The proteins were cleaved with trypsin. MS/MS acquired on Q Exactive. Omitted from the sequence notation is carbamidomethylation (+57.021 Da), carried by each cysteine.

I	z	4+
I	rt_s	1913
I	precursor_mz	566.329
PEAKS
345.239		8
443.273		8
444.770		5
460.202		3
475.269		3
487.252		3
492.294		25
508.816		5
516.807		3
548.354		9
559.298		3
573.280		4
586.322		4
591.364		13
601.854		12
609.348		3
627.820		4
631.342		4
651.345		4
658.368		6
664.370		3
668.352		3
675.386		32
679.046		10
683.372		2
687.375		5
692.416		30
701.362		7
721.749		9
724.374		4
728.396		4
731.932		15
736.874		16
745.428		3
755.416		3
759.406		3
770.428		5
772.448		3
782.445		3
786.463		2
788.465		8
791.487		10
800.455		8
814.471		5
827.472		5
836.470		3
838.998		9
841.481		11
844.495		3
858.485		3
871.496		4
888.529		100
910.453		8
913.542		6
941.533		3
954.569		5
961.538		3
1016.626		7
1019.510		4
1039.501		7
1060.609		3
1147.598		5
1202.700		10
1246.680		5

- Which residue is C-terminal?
  Arginine, i.e. R.

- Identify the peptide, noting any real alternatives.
  VKDDKTLLFGEKPVTVFGIR
Confidence in the match: 0.99
Also possible: -

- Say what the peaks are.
  492.29 y4, 591.36 y5, 692.42 y6, 791.49 y7, 888.53 y8, 444.77 y8²⁺, 1016.63 y9, 508.82 y9²⁺, 1202.70 y11, 601.85 y11²⁺, 675.39 y12²⁺, 731.93 y13²⁺, 788.47 y14²⁺, 839.00 y15²⁺, 679.05 y18³⁺, 721.75 y19³⁺, 586.32 b5, 687.38 b6, 800.46 b7, 913.54 b8, 1060.61 b9, 1246.68 b11, 836.47 b15²⁺, 475.27 y4-NH3, 871.50 y8-NH3, 782.45 b7-H2O, 827.47 b15-H2O²⁺, 487.25 int(KDDK)

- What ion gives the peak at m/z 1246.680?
  What appears at m/z 1246.680 is b11, namely the first 11 residues (VKDDKTLLFGE), charge 1+.